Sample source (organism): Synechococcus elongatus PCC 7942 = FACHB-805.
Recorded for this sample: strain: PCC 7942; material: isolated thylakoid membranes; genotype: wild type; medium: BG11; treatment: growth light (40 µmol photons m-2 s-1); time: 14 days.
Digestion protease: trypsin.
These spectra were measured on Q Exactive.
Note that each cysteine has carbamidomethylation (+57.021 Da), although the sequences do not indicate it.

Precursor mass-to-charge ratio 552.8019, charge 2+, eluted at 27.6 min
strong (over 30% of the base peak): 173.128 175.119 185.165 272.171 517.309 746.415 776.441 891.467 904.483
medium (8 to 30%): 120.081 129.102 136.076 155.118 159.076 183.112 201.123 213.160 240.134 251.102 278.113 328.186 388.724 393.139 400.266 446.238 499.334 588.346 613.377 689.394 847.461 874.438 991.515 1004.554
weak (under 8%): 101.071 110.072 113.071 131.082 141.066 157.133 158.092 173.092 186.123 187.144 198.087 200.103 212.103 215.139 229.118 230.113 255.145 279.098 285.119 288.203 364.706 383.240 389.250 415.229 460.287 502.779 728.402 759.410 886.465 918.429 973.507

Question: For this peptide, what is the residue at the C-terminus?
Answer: It is arginine (R).

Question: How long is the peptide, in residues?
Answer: Peptide length = 12 residues.

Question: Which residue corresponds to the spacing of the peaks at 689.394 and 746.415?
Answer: Delta = 57.021; match: glycine (G) (residue mass 57.021).

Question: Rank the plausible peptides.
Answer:
- LSGTGTAGATLR: 99%

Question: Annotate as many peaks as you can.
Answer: [(175.119, "y1"), (746.415, "y8"), (173.128, "a2"), (904.483, "y10"), (517.309, "y5"), (588.346, "y6"), (991.515, "y11"), (201.123, "b2"), (689.394, "y7"), (847.461, "y9"), (240.134, "b3-H2O"), (183.112, "b2-H2O"), (158.092, "y1-NH3"), (973.507, "y11-H2O"), (389.250, "y3"), (364.706, "y8-H2O²⁺"), (415.229, "y9-H2O²⁺"), (212.103, "int GTA-H2O"), (460.287, "y4"), (886.465, "y10-H2O"), (200.103, "int AGA"), (230.113, "int GTA"), (728.402, "y8-H2O"), (288.203, "y2")]

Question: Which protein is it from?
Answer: phosphoglucomutase (alpha-D-glucose-1,6-bisphosphate-dependent) (Synpcc7942_0156, Q31RY1), residues 485 to 496.